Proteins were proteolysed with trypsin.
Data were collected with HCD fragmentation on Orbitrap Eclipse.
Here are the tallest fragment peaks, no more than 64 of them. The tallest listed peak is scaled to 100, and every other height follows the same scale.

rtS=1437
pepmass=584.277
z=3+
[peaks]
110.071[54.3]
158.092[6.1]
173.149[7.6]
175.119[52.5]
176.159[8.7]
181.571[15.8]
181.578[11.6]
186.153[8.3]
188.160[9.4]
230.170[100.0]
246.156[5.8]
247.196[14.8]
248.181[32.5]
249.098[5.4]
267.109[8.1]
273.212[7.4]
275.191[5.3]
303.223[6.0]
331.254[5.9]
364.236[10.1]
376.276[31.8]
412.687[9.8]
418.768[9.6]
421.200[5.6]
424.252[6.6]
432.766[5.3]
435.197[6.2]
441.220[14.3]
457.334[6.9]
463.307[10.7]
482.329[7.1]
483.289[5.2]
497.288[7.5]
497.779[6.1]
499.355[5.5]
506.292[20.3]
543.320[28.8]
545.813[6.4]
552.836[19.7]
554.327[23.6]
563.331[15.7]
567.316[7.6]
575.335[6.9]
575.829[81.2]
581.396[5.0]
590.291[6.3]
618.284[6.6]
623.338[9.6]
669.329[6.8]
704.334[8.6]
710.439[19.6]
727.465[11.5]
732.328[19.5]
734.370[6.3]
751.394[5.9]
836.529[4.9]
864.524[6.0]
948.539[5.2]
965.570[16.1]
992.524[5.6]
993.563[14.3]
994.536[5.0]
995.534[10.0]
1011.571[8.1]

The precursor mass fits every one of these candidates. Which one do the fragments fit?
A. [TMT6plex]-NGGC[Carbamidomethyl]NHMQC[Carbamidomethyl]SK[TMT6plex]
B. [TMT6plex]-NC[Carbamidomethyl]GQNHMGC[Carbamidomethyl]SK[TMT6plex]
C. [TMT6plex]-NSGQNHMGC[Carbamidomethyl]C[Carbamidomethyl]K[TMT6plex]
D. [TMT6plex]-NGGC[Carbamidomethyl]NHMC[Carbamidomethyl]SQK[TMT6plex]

A. Ion matches (b and y): 7 for A, 3 for B, 1 for C and 5 for D.

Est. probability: 99%
Explained peaks:
230.170  whole tag
110.071  imm(H)
376.276  y1
732.328  b5
463.307  y2
623.338  y3
704.334  a5
618.284  b4
590.291  a4
734.370  y4-17
435.197  b6^2+
751.394  y4